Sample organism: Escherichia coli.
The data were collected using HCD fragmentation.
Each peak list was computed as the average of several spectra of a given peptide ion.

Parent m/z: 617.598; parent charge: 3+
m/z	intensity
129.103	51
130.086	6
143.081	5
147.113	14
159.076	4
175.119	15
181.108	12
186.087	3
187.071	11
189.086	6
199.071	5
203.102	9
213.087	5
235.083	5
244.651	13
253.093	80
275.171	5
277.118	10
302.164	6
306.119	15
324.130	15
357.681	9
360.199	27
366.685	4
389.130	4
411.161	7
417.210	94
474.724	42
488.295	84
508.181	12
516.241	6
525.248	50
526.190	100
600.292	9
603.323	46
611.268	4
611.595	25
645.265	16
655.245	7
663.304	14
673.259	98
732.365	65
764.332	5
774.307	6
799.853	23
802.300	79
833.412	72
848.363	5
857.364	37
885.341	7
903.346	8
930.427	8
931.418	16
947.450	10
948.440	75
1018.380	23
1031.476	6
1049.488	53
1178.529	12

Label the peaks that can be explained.
- 526.190: b5
- 673.259: b6
- 417.210: y7++
- 488.295: y4
- 253.093: b2
- 802.300: b7
- 948.440: y8
- 833.412: y7
- 732.365: y6
- 1049.488: y9
- 525.248: y9++
- 603.323: y5
- 474.724: y8++
- 857.364: y15++
- 360.199: y3
- 611.595: precursor-H2O+++
- 799.853: y14++
- 1018.380: b9
- 645.265: a6
- 931.418: y8-NH3
- 324.130: b3
- 306.119: b3-H2O
- 663.304: y11++
- 244.651: y4++
- 508.181: b5-H2O
- 1178.529: y10
- 187.071: y2-NH3
- 277.118: internal-FE
- 357.681: y6-H2O++
- 930.427: y8-H2O
- 903.346: b8
- 885.341: b8-H2O
- 655.245: b6-H2O
- 411.161: b4
- 302.164: y5++
- 1031.476: y9-H2O
- 516.241: y9-H2O++
- 774.307: a7
- 848.363: y15-H2O++
- 764.332: y13++
- 235.083: b2-H2O
- 389.130: internal-DASD
- 366.685: y6++
- 159.076: internal-AS
- 186.087: y2-H2O

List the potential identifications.
HDASDFETN[+0.9840]TEDKRQG, 99%

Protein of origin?
Disulfide-bond oxidoreductase YghU (yghU, Q46845), residues 273 to 288.

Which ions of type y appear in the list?
y3, y4, y5, y6, y7, y8, y9, y10, y11, y13, y14 and y15.